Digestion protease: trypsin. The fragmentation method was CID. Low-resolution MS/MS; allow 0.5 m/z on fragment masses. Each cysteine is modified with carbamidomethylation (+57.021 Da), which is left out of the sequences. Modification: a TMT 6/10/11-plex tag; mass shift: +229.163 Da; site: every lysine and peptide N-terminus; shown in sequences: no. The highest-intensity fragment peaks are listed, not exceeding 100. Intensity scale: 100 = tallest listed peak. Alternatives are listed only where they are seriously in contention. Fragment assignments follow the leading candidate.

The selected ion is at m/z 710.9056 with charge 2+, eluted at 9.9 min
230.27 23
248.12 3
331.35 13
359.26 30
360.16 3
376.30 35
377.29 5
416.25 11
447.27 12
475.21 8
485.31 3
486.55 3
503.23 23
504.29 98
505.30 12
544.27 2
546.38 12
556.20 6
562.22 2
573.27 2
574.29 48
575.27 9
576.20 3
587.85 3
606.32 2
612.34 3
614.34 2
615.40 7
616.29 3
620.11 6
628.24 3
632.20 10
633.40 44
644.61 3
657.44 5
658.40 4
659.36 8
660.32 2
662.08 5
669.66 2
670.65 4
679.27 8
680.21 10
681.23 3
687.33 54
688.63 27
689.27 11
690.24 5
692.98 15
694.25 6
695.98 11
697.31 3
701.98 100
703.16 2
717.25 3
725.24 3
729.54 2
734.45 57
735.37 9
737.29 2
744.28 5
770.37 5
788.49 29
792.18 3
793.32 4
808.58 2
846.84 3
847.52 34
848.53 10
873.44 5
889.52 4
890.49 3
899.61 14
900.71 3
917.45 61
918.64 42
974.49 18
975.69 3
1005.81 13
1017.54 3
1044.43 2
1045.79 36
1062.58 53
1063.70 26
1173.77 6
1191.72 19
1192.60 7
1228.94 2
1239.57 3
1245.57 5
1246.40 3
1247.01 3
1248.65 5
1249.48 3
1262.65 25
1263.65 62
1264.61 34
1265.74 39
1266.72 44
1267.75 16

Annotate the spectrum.
376.30: y1, 447.27: y2, 504.29: y3, 633.40: y4, 734.45: y5, 847.52: y6, 1062.58: y9, 359.26: b1, 416.25: b2, 503.23: b3, 574.29: b4, 687.33: b5, 788.49: b6, 917.45: b7, 974.49: b8, 615.40: y4-H2O, 485.31: b3-H2O, 770.37: b6-H2O, 331.35: a1, 475.21: a3, 546.38: a4, 659.36: a5, 889.52: a7, 1017.54: a9, 701.98: precursor-H2O²⁺, 360.16: b1+i, 377.29: y1+i, 505.30: y3+i, 575.27: b4+i, 735.37: y5+i, 848.53: y6+i, 975.69: b8+i, 1063.70: y9+i

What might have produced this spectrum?
EGSALTEGAK, 0.99